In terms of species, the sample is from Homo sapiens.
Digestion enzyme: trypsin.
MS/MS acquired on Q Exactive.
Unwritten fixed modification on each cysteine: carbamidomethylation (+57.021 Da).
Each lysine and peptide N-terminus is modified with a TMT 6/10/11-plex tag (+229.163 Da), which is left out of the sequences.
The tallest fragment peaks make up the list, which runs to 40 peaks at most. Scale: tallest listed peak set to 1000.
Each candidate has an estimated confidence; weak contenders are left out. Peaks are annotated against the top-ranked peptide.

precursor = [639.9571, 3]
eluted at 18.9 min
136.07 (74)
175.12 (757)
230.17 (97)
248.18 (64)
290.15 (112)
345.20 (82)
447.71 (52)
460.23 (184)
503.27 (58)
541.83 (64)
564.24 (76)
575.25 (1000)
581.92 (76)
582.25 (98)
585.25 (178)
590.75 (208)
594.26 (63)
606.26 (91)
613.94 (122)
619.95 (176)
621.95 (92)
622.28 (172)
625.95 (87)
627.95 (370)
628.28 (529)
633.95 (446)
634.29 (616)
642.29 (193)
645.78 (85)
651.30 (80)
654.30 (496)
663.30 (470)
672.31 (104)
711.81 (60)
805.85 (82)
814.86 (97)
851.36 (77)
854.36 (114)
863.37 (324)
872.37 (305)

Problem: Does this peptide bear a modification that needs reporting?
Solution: The answer is no.

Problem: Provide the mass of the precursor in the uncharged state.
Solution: 1916.849 Da, which is the difference m/z − 1.00728 multiplied by 3.

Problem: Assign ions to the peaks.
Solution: 175.12 is y(1) +R, 290.15 is y(2) +D, 582.25 is y(4) +YE, 672.31 is y(11)^2+, 345.20 is b(1) +D, 460.23 is b(2) +D, 575.25 is b(3) +D, 447.71 is b(5)^2+ +YR, 590.75 is b(9)^2+, 814.86 is b(12)^2+ +RYE, 872.37 is b(13)^2+ +D, 564.24 is y(4)-H2O, 663.30 is y(11)-H2O^2+, 805.85 is b(12)-H2O^2+, 863.37 is b(13)-H2O^2+, 633.95 is precursor-H2O^3+, 634.29 is precursor-NH3^3+, 136.07 is immonium Y, 230.17 is intact tag

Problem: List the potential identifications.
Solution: DDDYRGGGDRYEDR (high, 99%)

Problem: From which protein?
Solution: Eukaryotic translation initiation factor 4B (EIF4B, P23588), residues 288 to 301.